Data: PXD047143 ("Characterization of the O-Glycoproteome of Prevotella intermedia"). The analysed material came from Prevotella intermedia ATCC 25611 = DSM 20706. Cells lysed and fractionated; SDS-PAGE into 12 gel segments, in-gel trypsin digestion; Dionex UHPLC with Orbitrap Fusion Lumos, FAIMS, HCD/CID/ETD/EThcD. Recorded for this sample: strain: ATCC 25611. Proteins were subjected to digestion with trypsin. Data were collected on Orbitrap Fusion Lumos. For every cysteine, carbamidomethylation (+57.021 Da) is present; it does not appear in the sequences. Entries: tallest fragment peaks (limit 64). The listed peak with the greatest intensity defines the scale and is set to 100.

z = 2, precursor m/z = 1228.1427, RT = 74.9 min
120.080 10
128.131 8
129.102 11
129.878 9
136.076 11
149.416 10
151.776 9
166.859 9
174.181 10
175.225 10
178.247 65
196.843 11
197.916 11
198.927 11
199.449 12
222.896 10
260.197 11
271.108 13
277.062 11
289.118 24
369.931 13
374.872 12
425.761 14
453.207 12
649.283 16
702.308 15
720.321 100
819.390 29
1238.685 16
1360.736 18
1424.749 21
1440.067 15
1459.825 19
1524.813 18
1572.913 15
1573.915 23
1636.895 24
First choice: (+42.01)-YTVENAVLVDAAAQVLSM(+15.99)VYLK (confidence 40%)
Neutral mass: 2454.271 Da
Interpreted peaks:
y2+ 260.197
y11+ 1238.685
y13+ 1424.749
y15+ 1636.895
b5+ 649.283
b6+ 720.321
b7+ 819.390
y1-H2O+ 129.102
y14-CH4SO+ 1459.825
b2-H2O+ 289.118
b6-H2O+ 702.308
Y immonium 136.076